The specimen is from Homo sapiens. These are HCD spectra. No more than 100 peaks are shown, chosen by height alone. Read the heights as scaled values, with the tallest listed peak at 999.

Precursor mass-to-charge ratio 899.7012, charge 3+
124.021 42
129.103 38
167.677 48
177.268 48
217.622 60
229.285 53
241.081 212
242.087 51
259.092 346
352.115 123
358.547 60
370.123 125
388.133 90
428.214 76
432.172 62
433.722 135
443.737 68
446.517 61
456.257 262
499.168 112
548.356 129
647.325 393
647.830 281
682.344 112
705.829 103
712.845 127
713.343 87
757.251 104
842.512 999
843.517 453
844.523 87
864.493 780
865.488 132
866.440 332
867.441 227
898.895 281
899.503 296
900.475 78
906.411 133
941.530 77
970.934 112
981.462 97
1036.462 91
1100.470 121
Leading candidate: [-17.0265]-QEEEEEEEEEMPSKDPSPEPPSR (very high, 99%)
Modifications: cyclisation to pyroglutamate on the N-terminus; Precursor error: -3.8 ppm; Cleavages seen: 11 of 22; Source protein: Prolyl 3-hydroxylase 3 (P3H3, Q8IVL6); Location: 695-717; Species: Homo sapiens; Observed mass: 2696.082 Da
Annotation:
ion	m/z
y4	456.257
y6	682.344
y8	866.440
y8^2	433.722
y9	981.462
y12^2	647.325
y13^2	712.845
y16^2	906.411
y17^2	970.934
b2	241.081
b3	370.123
b4	499.168
b6	757.251
b3-H2O	352.115
int(EE)	259.092
int(EEE)	388.133
int(PSKD)	428.214
b2+i	242.087
y12^2+i	647.830
y13^2+i	713.343
y8+i	867.441